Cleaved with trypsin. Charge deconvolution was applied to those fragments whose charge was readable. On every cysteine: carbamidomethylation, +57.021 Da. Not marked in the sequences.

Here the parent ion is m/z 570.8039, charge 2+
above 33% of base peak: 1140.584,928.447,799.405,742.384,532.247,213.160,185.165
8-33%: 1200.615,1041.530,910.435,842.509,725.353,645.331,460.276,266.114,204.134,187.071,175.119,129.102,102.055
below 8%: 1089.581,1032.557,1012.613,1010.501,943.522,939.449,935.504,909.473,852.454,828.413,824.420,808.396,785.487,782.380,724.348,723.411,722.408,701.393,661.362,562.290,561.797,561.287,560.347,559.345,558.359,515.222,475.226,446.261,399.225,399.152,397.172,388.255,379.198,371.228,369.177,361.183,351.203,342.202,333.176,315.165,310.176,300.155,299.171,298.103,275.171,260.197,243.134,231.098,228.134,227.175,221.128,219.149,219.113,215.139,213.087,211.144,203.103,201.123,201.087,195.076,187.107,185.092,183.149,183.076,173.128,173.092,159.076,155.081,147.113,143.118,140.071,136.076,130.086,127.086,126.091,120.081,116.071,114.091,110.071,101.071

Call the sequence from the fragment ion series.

A precursor at m/z 570.8039 with charge 2+ means a neutral mass of 1139.593 Da.

For the y series, read from the C-terminus and start from water plus a proton (19.018):
y1 175.119: +156.101 = R
y? 361.183: +186.064 = a gap that could be W, or A + D, or E + G
y? 475.226: +114.043 = N
y? 532.247: +57.021 = G
y? 645.331: +113.084 = L/I
y? 742.384: +97.053 = P
y? 799.405: +57.021 = G
y? 928.447: +129.042 = E
y? 1041.530: +113.083 = L/I
Between the last y ion and the whole peptide (MH+): 99.07 = V

Here is the b series, read from the N-terminus and starting from a proton (1.007):
b2 213.160: +212.153 = a gap that could be L/I + V
b3 342.202: +129.042 = E
b4 399.225: +57.023 = G

Result: VLEGPLGN[gap 186.064]R, incomplete where a mass is shown. Leu and Ile weigh the same, so both are written L.

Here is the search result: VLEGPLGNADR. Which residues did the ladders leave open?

Gap 186.064 -> AD (186.064)
Its calculated mass is 1139.593 Da, and the precursor gives 1139.593.

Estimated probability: 99%
Explained peaks:
- E immonium, 102.055
- int. GP-CO, 127.086
- int. GP, 155.081
- int. EG-CO, 159.076
- y1, 175.119
- int. PL-CO, 183.149
- a2, 185.165
- int. EG, 187.071
- int. PL, 211.144
- b2, 213.160
- int. LE-CO, 215.139
- int. LE, 243.134
- int. LEG, 300.155
- b3, 342.202
- y3, 361.183
- a4, 371.228
- b4, 399.225
- y4, 475.226
- y5-NH3, 515.222
- y5, 532.247
- precursor-H2O++, 561.797
- precursor-NH3++, 562.290
- y6, 645.331
- y7-NH3, 725.353
- y7, 742.384
- y8-NH3, 782.380
- y8, 799.405
- y9-H2O, 910.435
- y9, 928.447
- y10, 1041.530